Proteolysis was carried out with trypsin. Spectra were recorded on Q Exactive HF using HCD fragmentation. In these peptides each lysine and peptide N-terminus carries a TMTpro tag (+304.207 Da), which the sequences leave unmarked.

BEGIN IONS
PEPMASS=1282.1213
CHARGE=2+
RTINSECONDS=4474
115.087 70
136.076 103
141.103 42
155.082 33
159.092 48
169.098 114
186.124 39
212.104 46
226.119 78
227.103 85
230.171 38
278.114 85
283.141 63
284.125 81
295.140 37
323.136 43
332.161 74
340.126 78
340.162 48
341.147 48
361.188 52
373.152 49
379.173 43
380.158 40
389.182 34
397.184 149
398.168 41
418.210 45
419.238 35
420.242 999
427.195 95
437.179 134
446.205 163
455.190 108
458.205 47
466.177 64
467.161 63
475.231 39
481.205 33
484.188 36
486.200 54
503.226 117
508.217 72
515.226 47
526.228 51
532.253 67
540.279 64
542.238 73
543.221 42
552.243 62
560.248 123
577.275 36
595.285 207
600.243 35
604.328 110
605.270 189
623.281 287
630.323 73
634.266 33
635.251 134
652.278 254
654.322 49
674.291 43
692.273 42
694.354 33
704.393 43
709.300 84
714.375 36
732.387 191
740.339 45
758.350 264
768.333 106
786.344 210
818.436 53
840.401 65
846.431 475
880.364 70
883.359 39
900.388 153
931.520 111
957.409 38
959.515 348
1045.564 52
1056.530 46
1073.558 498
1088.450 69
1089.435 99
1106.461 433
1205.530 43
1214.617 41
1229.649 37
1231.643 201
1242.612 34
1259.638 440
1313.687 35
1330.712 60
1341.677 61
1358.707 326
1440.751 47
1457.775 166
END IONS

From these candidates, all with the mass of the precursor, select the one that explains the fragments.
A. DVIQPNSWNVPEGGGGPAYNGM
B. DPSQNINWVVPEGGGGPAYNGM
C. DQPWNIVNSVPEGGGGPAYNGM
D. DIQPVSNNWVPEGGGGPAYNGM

Option B. Ion matches (b and y): 9 for A, 15 for B, 9 for C and 9 for D.

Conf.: 99%
What each peak is:
imm Y	136.076
int. PA-CO	141.103
int. GP	155.082
imm W	159.092
int. PA	169.098
int. GGP	212.104
int. GPA	226.119
int. PE	227.103
int. YN	278.114
int. GGPA	283.141
int. PEG	284.125
int. PAY	332.161
int. PEGG	341.147
int. GPAY	389.182
int. PEGGG	398.168
b1+	420.242
int. PSQN	427.195
int. PAYN	446.205
int. PEGGGG	455.190
y4-H2O+	466.177
y4-NH3+	467.161
y4+	484.188
int. PAYNG	503.226
int. PSQNI	540.279
b3+	604.328
y6-NH3+	635.251
y6+	652.278
int. PSQNIN	654.322
y7-NH3+	692.273
a4+	704.393
y7+	709.300
b4-H2O+	714.375
b4+	732.387
a5+	818.436
b5+	846.431
y10+	880.364
a6+	931.520
b6+	959.515
a7+	1045.564
b7-NH3+	1056.530
b7+	1073.558
y12-H2O+	1088.450
y12-NH3+	1089.435
y12+	1106.461
y13+	1205.530
a8+	1231.643
b8-NH3+	1242.612
b8+	1259.638
a9+	1330.712
b9-NH3+	1341.677
b9+	1358.707
b10-NH3+	1440.751
b10+	1457.775